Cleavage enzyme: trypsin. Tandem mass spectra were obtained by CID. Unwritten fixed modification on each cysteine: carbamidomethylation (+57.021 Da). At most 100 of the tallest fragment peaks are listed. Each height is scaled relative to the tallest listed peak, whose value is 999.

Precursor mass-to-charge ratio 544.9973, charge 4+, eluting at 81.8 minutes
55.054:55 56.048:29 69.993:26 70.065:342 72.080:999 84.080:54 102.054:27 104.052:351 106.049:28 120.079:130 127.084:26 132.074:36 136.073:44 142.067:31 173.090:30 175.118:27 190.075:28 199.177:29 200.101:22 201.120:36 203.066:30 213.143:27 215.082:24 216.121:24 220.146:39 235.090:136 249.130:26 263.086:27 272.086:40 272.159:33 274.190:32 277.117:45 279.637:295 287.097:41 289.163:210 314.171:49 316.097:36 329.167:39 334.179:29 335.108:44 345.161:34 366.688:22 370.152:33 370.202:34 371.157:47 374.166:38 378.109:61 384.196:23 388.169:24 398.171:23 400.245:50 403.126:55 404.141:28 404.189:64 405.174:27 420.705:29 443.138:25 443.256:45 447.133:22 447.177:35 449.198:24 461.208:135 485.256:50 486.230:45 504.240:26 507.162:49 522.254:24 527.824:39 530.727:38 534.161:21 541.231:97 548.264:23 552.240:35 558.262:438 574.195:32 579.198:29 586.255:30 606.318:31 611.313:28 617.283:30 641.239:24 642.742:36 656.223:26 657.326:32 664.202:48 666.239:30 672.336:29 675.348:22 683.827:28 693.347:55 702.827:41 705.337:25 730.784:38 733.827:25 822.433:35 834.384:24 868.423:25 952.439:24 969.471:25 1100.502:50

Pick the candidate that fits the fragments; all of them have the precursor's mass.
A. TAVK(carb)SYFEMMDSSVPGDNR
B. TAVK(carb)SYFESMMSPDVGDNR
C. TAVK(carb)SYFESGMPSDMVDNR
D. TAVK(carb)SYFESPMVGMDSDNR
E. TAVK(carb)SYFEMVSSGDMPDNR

The answer is A, TAVK(carb)SYFEMMDSSVPGDNR. Looking at matched b and y ions, we get 14 for A, 9 for B, 8 for C, 8 for D and 9 for E.

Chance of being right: 90%
Fragment assignments:
72.080	imm(V)
558.262	y5
104.052	imm(M)
70.065	imm(P)
279.637	y5++
289.163	y2
235.090	int. MM-CO
461.208	y4
120.079	imm(F)
541.231	y5-NH3
404.189	y3
693.347	b6
1100.502	b9
277.117	int. FE
443.256	b4
136.073	imm(Y)
287.097	int. GDN
329.167	y6++
530.727	y10-NH3++
272.159	b3
657.326	y6
203.066	int. DS
173.090	b2
263.086	int. MM
175.118	y1
102.054	imm(E)
969.471	b8
952.439	b8-NH3
398.171	int. SYF
675.348	b6-H2O